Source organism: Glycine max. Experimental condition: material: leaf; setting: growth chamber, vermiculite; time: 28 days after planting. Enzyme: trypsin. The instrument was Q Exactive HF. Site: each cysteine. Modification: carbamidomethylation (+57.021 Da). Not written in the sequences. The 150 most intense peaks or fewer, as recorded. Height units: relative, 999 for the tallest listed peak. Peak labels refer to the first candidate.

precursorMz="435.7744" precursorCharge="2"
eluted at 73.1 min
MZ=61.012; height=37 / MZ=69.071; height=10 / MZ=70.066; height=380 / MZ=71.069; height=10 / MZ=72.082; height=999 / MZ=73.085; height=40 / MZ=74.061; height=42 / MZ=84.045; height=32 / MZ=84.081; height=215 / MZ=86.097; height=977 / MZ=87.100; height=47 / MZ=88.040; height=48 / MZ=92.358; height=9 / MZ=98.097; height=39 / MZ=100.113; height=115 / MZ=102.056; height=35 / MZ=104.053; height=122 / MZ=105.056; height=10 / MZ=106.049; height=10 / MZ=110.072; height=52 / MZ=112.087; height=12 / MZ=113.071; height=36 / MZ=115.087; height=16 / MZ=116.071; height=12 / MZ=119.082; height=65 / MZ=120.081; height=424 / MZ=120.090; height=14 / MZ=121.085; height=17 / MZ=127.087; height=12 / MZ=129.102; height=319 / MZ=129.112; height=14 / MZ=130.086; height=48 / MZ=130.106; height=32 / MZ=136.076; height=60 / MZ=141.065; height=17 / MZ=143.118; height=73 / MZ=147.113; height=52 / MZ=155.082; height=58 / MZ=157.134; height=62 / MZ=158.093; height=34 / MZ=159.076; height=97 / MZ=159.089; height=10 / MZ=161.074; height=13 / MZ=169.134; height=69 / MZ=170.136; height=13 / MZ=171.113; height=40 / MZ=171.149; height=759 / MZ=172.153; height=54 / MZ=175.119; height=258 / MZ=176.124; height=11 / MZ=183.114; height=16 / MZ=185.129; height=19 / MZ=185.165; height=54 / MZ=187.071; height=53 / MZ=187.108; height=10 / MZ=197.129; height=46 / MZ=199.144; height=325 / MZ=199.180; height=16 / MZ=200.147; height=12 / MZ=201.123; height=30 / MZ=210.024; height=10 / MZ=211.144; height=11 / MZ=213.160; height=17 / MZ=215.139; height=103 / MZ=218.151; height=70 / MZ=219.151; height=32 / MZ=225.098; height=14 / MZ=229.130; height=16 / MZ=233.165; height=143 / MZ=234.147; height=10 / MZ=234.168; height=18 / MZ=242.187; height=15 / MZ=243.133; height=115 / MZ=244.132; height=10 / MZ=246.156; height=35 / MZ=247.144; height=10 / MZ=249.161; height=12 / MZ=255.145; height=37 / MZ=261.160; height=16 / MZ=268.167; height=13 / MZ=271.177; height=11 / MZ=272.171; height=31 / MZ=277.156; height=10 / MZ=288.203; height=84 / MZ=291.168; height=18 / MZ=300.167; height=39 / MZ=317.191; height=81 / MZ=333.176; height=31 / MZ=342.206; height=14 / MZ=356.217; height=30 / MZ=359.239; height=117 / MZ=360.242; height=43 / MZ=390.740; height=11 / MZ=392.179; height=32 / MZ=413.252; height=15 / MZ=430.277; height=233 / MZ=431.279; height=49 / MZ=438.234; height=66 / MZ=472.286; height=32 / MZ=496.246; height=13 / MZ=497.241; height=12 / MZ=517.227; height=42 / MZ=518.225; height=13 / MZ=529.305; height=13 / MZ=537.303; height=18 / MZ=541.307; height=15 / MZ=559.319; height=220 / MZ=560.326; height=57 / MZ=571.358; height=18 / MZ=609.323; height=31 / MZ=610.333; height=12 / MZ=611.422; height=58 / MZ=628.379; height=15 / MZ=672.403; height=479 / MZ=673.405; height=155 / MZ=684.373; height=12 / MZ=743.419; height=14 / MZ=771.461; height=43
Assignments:
175.12  y1
246.16  y2
317.19  y3
430.28  y4
559.32  y5
672.40  y6
199.14  b2
158.09  y1-NH3
229.13  y2-NH3
300.17  y3-NH3
413.25  y4-NH3
541.31  y5-H2O
171.15  a2
157.13  internal LA-CO
185.13  internal LA
185.17  internal VL-CO
213.16  internal VL
215.14  internal LE-CO
243.13  internal LE
356.22  internal LEL
72.08  Imm-V
84.05  Imm-E-H2O
86.10  Imm-L/I
102.06  Imm-E
112.09  Imm-R-NH3
129.11  Imm-R
73.09  Imm-V 13C
87.10  Imm-L/I 13C
172.15  a2 13C
176.12  y1 13C
200.15  b2 13C
431.28  y4 13C
560.33  y5 13C
673.41  y6 13C
Best match: VVLELAAR
Estimated confidence: 0.99
Monoisotopic mass: 869.5335 Da | Error: +0.9 ppm | Backbone bonds with an ion: 6 of 7 | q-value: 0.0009 | Observed mass: 869.534 Da